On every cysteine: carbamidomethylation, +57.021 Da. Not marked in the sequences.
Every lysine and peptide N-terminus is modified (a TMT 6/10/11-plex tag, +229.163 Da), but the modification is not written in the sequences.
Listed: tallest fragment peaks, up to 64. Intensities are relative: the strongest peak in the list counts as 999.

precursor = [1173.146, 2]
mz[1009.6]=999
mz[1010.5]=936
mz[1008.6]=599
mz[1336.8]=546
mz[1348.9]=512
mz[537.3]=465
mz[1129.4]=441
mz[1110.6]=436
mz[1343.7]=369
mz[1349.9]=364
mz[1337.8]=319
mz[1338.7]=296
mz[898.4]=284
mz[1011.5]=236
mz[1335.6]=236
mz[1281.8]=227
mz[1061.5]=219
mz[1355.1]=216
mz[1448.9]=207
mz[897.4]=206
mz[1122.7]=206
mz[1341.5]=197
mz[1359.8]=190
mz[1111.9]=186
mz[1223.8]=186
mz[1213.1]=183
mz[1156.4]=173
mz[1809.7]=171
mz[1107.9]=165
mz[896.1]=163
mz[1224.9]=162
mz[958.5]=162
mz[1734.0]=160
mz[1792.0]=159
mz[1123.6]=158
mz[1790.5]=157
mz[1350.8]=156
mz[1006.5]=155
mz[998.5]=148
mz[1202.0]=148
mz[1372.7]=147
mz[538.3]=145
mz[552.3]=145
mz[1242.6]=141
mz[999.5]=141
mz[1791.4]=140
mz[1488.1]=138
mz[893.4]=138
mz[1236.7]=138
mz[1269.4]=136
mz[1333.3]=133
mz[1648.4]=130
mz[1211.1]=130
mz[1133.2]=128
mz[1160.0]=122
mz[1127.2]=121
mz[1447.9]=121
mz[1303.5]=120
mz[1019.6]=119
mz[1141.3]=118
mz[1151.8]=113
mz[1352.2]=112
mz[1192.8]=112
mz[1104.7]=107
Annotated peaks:
ion	m/z
y4	537.3
y8	1009.6
y9	1122.7
y11	1348.9
y12	1447.9
b7	898.4
b9	1110.6
b10	1223.8
b11	1336.8
b15-NH3	1792.0
y9 iso1	1123.6
b10 iso1	1224.9
b11 iso1	1337.8
y11 iso1	1349.9
Best candidate: TPQGPGMVLLLPFIDSFQR
Confidence: 90%
PTMs: only the fixed ones; Bonds covered: 6 of 18; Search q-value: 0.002; Precursor neutral mass: 2344.277 Da

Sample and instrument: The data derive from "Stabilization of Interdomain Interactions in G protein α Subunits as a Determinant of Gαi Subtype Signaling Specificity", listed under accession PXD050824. The sample was obtained from Homo sapiens. Enzyme: trypsin. Run on Orbitrap Fusion, fragmented with CID. Fragment tolerance: 0.5 m/z.